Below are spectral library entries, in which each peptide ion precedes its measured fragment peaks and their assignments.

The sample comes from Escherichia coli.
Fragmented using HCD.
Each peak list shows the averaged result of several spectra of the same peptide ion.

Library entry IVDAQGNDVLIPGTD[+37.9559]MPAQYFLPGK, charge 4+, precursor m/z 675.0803
[
185.17   269 [a2]
197.13   66
199.18   50
204.14   74 [y2]
213.16   121 [b2]
214.12   60
215.14   107
217.14   271
226.12   113
227.10   142
229.12   43
229.16   1000
230.12   135
233.17   80
235.15   201
244.13   125
245.13   198
263.14   170
301.19   440 [y3]
325.19   91
326.21   46
328.19   52 [b3]
333.19   76
337.23   84
344.18   256
360.20   75
365.22   119
371.16   49
376.19   50
414.28   80 [y4]
422.23   100
424.26   51
428.22   63
474.27   54
505.24   112
510.78   56 [y9++]
520.57   61
527.28   57 [b5]
549.31   44
561.34   71 [y5]
583.33   138
589.30   99
595.28   77
601.32   74
606.29   110
609.34   83
613.30   97
624.82   99
625.32   47
657.86   54
660.34   182
662.36   53
667.78   66
692.38   75
692.87   51
716.30   77
717.32   53
719.37   102
724.42   116 [y6]
725.40   47
758.36   46
765.43   62
771.85   47 [y14-NH3++]
773.43   109
773.86   300
777.45   69
780.35   285 [y14++]
793.42   45
813.38   50 [b8]
815.43   111
829.34   84
832.45   45
839.39   93
841.45   171
843.44   198
844.43   52
850.94   73
852.48   104 [y7]
857.43   137
881.39   57
881.91   70
882.43   45
893.45   43 [y16++]
909.45   45
912.46   46 [b9]
926.51   124
948.49   44
956.47   43
987.47   46
993.44   43
1006.58   156
1007.57   49
1020.57   82 [y9]
1023.53   59
1028.53   57
1029.52   43
1063.45   173
1087.56   104
1119.57   75
1249.55   71
]
Probability correct: 0.99

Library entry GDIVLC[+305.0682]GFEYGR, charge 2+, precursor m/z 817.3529
[
115.09   54
116.07   74
120.08   143 [immonium F]
129.10   186
130.05   58
130.09   53
136.08   111 [immonium Y]
147.08   61
147.11   85
155.08   62
169.10   61
169.13   61
173.13   55
175.12   149 [y1]
183.15   107
185.09   82
185.17   197
197.13   57
199.07   55
201.12   86
211.14   125
212.10   83
215.14   178
217.08   167
226.12   111
227.10   77
228.13   63
229.12   58
229.16   242
230.11   110
231.04   170
232.14   146 [y2]
244.13   221
244.17   108
258.15   163 [a3]
261.12   84
286.14   1000 [b3]
288.12   55
314.17   106
326.21   69
331.16   60
339.20   69
341.18   93
344.18   74
357.21   144 [a4]
375.21   68
378.14   92
385.21   370 [b4]
390.19   58
395.20   243 [y3]
399.22   65
428.22   442
431.23   61
486.29   75
491.23   92
492.23   112
504.19   91
524.25   142 [y4]
560.73   101
571.25   66
637.27   65
646.36   86
647.37   170
671.32   109 [y5]
673.35   105
697.39   140
698.39   167
702.37   87
728.34   650 [y6]
779.84   205 [y11-H2O++]
799.40   78
808.36   82 [precursor-H2O++]
863.32   151
910.44   60
976.40   150
1007.37   432
1013.53   85
1014.53   88
1120.46   377
1136.42   390 [y7]
1161.60   78
1219.53   107
1248.63   85
1249.50   434 [y8]
1328.63   90
1348.57   136 [y9]
]
Probability correct: 0.99

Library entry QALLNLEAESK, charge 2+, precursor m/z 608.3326
[
84.05   239 [immonium E-H2O]
84.08   147 [immonium K-NH3]
86.10   711 [immonium L/I]
87.06   97 [immonium N]
101.07   190 [a1]
102.06   141 [immonium E]
110.07   313
116.07   78
120.08   178
129.10   273 [y1-H2O]
130.09   75 [y1-NH3]
136.08   72
147.11   127 [y1]
155.08   76
156.08   182
157.13   55
159.09   46
169.13   55
171.11   45
172.11   53 [a2]
173.09   49
175.12   62
182.09   72 [b2-H2O]
183.15   98
186.09   71
186.12   159
187.14   164
197.13   99
199.11   85
200.10   65 [b2]
200.14   169
201.12   60
211.14   120
212.10   47
213.12   209
214.12   117
215.14   1000
217.12   58 [y2-NH3]
226.12   51
227.10   82
229.16   44
230.11   64
231.11   115
234.15   99 [y2]
244.13   75
245.11   76
249.12   136
252.11   122
259.11   63
266.15   213
280.15   72
285.13   50
296.16   47 [b3-NH3]
296.20   105
297.12   51
297.20   126
308.20   42
313.19   62 [b3]
314.17   73
316.19   65
333.19   48
347.18   114
363.17   49
365.19   144
368.27   58
373.15   106
378.22   61
379.24   56
381.25   163
384.24   47
396.27   53
398.22   49
434.22   62 [y4]
462.25   53
471.27   47
488.30   51
495.28   191
537.30   50
599.33   232 [precursor-H2O++]
620.34   88
638.35   86
667.36   48
672.38   93
676.36   48 [y6]
699.39   71
727.39   129
733.40   178
734.40   198
773.42   44
774.42   75
790.40   124 [y7]
834.47   84
873.49   74
903.48   67 [y8]
918.51   47
919.53   89
984.53   49
1002.54   79
1016.56   43 [y9]
1099.59   44
]
Probability correct: 0.99

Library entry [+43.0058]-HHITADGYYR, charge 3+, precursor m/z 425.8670
[
101.07   144
102.06   60
110.07   717 [immonium H]
112.09   105 [immonium R-NH3]
115.09   123
116.07   115
120.08   511
129.10   709
130.05   63
130.09   257
136.08   1000 [immonium Y]
141.07   60
143.12   73
145.10   125
147.08   72
147.11   363
153.08   63 [a1]
156.08   70
157.10   49
157.11   62 [y1-H2O]
157.13   144
158.09   130 [y1-NH3]
159.08   54
169.13   436
173.09   113
173.13   56
175.12   652 [y1]
181.07   84 [b1]
183.15   97
185.13   75
186.09   70
187.07   65
187.14   108
193.10   171
197.13   323
199.11   61
201.12   50
206.09   82
215.14   78
222.13   70
223.16   73
226.12   69
233.17   68
235.12   114
236.13   123
244.13   216
244.17   80
245.13   230
247.13   111
249.12   158
251.15   108
257.63   243 [b4-H2O++]
258.10   52
258.12   171
266.64   129 [b4++]
270.64   69
273.11   78
274.14   56
275.13   256
280.65   54
293.64   58
294.18   182
301.10   525
318.13   729 [b2]
320.65   116
321.16   262 [y2-NH3]
338.18   702 [y2]
341.22   104
361.15   62
370.20   130
375.73   118
376.72   645
386.20   102
388.21   86
395.71   115
398.29   61
414.19   132 [y7-H2O++]
431.22   171 [b3]
458.27   178
471.25   93
497.23   242
501.25   214 [y3]
514.26   199 [b4-H2O]
515.24   78
529.35   185
532.26   64 [b4]
556.30   520
557.34   396
558.27   967 [y4]
568.26   55
606.34   72
655.28   79 [y5-H2O]
655.38   361
673.30   593 [y5]
676.42   149
704.41   167
726.32   115 [y6-H2O]
744.33   303 [y6]
752.44   160
845.38   56 [y7]
]
Probability correct: 0.99

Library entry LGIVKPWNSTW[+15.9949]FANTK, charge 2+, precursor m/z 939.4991
[
129.10   938 [y1-H2O]
136.08   102
143.12   54 [a2]
147.11   115 [y1]
171.11   166 [b2]
175.12   156
183.15   77
185.13   58
211.14   47
216.10   46 [int(NT)]
217.14   44
223.16   124
227.10   55
228.13   53
228.17   393 [int(VK)]
239.18   105
242.15   77
244.17   96
245.13   86
248.16   109 [y2]
251.15   87
268.17   49
270.18   105 [int(GIV)]
284.20   1000 [b3]
300.16   38
345.18   68 [y3-NH3]
345.23   165
353.18   83
355.27   304 [a4]
362.21   122 [y3]
383.27   230 [b4]
398.18   72 [int(PWN)]
433.24   123 [y4]
580.31   97 [y5]
684.32   75 [y11++]
684.82   77 [y11++ 13C]
748.37   173 [y12++]
764.38   180 [y6-H2O]
782.39   108 [y6]
883.44   94 [y7]
921.49   88
922.46   78
930.48   93
959.51   98
970.47   102 [y8]
1084.51   84 [y9]
1270.60   75 [y10]
1349.63   141 [y11-H2O]
1350.62   167 [y11-NH3]
1367.64   839 [y11]
1495.74   110 [y12]
]
Probability correct: 0.99

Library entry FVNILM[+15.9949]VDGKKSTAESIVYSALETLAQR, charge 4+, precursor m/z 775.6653
[
322.35   25
339.38   59
374.22   17 [y3]
517.27   24
583.33   14
588.35   23 [y5]
604.30   17
689.39   11
699.37   17
717.39   77
798.44   10
816.45   60
830.48   25 [y7]
901.52   31 [y8]
926.50   31
970.51   14
975.03   45 [b18++]
979.52   35
983.58   12
984.03   1000 [y18++]
985.51   13
988.55   75 [y9]
1066.55   16
1137.59   13
1151.61   126 [y10]
1222.67   15
1250.68   132 [y11]
1363.77   31 [y12]
1379.72   14
1450.80   56 [y13]
1579.85   26 [y14]
1650.88   12 [y15]
1685.98   11
1751.94   13 [y16]
1838.98   18
1839.95   12
]
Probability correct: 0.99